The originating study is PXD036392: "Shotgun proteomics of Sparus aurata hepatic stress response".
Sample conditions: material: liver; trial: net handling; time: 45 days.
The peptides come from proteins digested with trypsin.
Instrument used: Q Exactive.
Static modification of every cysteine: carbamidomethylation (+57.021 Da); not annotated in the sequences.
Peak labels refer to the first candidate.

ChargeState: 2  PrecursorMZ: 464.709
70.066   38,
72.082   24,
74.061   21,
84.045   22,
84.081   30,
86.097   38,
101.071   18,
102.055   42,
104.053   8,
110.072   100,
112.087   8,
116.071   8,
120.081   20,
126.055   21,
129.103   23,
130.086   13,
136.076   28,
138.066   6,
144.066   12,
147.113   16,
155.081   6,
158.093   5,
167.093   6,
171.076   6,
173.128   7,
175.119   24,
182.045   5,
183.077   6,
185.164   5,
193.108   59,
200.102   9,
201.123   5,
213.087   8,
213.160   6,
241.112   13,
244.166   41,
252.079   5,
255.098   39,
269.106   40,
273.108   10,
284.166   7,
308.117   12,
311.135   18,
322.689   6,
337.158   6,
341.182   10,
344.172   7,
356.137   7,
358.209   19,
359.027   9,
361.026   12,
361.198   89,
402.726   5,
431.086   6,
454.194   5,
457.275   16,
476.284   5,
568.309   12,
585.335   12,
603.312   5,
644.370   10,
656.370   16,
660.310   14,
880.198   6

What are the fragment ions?
* 175.119 = y1 +R
* 361.198 = y2 +W
* 660.310 = y5 +SPD
* 269.106 = b2 +HM
* 356.137 = b3 +S
* 158.093 = y1-NH3
* 344.172 = y2-NH3
* 241.112 = a2
* 70.066 = imm. P
* 104.053 = imm. M
* 110.072 = imm. H
* 112.087 = imm. R-NH3

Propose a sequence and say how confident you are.
HMSPDWR (prob. 0.90)

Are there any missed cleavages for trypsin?
None.